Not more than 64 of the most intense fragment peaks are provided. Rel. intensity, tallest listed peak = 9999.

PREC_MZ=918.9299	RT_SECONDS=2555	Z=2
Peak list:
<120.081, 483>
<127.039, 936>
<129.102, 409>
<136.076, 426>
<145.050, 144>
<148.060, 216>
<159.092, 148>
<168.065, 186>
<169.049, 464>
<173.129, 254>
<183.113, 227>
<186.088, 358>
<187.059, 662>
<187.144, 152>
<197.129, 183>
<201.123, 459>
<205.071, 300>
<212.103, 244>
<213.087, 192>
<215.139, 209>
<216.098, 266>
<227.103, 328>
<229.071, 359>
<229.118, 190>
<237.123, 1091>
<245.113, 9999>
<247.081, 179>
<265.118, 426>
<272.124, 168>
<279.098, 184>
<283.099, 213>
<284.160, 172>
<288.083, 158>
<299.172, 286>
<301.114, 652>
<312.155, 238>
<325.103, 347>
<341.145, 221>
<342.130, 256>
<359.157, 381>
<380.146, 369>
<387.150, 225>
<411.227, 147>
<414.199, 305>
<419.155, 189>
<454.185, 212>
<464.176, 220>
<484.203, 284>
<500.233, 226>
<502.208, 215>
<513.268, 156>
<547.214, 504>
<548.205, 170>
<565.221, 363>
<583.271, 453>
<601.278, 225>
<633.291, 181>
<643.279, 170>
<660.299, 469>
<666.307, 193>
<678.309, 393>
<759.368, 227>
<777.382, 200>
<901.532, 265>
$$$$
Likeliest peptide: TYDGQIVGDDLTVTNPE
Probability: 99%
Not ruled out: none
Modified residues: none; Molecular formula: C78H121N19O32; Mass error: +1.5 ppm; Backbone bonds with an ion: 8 of 16; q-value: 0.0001; Source protein: Enolase (ENO, Q9HDT3); Position in protein: 314-330; Cleavage: one end was not made by the enzyme; Residues the ladder does not order: T1-Y2, G4-Q5, G8-T14
Assigned peaks: y1 at 148.060 | y2 at 245.113 | y3 at 359.157 | b2 at 265.118 | b3 at 380.146 | b5 at 565.221 | b6 at 678.309 | b7 at 777.382 | y2-H2O at 227.103 | y3-H2O at 341.145 | y3-NH3 at 342.130 | b4-H2O at 419.155 | b5-H2O at 547.214 | b6-H2O at 660.299 | b7-H2O at 759.368 | a2 at 237.123 | internal TV-CO at 173.129 | internal TV-H2O at 183.113 | internal GQ at 186.088 | internal LT-CO at 187.144 | internal LT-H2O at 197.129 | internal TV at 201.123 | internal NP at 212.103 | internal LT at 215.139 | internal TN at 216.098 | internal DL at 229.118 | internal VGD at 272.124 | internal YD at 279.098 | internal GDD at 288.083 | internal GQI at 299.172 | internal DGQ at 301.114 | internal VGDD at 387.150 | internal DGQI at 414.199 | internal YDGQ at 464.176 | imm(Y) at 136.076

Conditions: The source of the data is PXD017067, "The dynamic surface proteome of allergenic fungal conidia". Sample conditions: organism: Alternaria alternata; material: resting conidia. Cleavage enzyme: trypsin. MS/MS acquired on Q Exactive.